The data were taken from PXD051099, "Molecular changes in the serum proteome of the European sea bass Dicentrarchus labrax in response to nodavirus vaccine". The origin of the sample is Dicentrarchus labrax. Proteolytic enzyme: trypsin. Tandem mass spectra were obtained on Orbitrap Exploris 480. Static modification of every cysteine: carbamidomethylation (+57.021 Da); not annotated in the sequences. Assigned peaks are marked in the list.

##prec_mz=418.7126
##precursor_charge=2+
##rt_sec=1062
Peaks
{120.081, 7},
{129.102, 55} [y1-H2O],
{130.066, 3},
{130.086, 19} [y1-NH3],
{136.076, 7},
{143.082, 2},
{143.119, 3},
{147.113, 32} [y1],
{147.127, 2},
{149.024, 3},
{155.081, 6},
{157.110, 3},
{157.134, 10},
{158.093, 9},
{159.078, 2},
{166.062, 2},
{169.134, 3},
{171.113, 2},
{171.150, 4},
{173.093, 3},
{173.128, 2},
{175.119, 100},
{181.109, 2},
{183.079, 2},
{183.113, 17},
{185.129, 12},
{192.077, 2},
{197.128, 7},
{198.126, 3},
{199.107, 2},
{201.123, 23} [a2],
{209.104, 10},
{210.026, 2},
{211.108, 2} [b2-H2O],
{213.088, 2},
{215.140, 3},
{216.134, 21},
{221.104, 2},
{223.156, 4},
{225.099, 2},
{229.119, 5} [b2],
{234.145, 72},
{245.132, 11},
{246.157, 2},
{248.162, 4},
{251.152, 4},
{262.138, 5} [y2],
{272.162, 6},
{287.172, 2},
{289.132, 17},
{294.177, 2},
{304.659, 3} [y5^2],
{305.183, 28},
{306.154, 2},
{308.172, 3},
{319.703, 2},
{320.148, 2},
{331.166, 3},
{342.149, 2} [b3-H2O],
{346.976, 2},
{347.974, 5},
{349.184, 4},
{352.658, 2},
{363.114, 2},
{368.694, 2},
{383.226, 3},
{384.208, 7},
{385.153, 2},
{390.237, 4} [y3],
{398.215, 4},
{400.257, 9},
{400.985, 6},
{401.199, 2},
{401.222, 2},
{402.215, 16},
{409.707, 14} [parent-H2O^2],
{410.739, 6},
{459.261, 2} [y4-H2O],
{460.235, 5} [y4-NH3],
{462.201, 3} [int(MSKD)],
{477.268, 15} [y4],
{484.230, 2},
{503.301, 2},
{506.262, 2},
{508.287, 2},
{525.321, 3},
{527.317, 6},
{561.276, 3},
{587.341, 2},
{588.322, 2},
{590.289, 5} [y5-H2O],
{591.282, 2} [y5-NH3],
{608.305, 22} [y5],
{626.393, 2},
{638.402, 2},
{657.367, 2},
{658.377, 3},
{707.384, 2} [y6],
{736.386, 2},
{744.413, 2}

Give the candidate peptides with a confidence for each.
EVMSKDK
Confidence: firm